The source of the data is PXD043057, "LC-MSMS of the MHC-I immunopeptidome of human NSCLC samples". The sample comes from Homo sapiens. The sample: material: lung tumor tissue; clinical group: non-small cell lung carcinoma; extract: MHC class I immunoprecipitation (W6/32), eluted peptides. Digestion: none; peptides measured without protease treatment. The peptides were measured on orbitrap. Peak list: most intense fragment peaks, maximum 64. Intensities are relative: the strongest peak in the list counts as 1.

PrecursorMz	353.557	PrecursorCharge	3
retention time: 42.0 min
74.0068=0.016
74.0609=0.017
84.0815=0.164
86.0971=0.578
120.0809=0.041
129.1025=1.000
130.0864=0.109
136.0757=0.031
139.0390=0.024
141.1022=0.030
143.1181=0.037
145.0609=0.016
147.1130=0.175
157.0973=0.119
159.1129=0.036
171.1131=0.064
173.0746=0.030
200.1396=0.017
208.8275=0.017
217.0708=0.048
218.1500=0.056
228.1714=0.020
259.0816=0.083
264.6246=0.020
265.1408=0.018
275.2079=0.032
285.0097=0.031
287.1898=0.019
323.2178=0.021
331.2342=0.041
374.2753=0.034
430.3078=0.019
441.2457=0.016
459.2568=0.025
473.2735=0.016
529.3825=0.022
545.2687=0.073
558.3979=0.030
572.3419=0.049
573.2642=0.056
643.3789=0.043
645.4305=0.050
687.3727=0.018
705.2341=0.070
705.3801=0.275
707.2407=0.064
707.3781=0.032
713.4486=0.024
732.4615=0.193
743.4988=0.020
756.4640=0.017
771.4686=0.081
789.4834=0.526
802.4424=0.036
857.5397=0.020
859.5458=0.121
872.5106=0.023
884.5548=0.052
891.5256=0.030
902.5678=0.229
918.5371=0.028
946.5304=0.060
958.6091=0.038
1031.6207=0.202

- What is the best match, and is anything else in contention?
  GVLGSSKVLAK, probability 0.99

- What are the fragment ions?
  129.1025 is a2 | 86.0971 is imm(L/I) | 789.4834 is y8 | 902.5678 is y9 | 732.4615 is y7 | 147.1130 is y1 | 84.0815 is imm(K-NH3) | 157.0973 is b2 | 130.0864 is y1-NH3 | 771.4686 is y8-H2O | 171.1131 is internal-LG | 218.1500 is y2 | 884.5548 is y9-H2O | 645.4305 is y6 | 331.2342 is y3 | 143.1181 is internal-LG-CO | 558.3979 is y5 | 323.2178 is y6++ | 228.1714 is internal-KV | 200.1396 is y2-H2O | 74.0609 is y1++ | 145.0609 is internal-GS

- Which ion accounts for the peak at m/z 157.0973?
  The peak at m/z 157.0973 belongs to b2, i.e. the first 2 residues (GV), charge 1+.

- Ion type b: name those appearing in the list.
  b2.

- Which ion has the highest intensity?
  mz=129.1025; ion=a2; description=the first 2 residues (GV), charge 1+, minus CO

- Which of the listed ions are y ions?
  y1, y2, y3, y5, y6, y7, y8 and y9.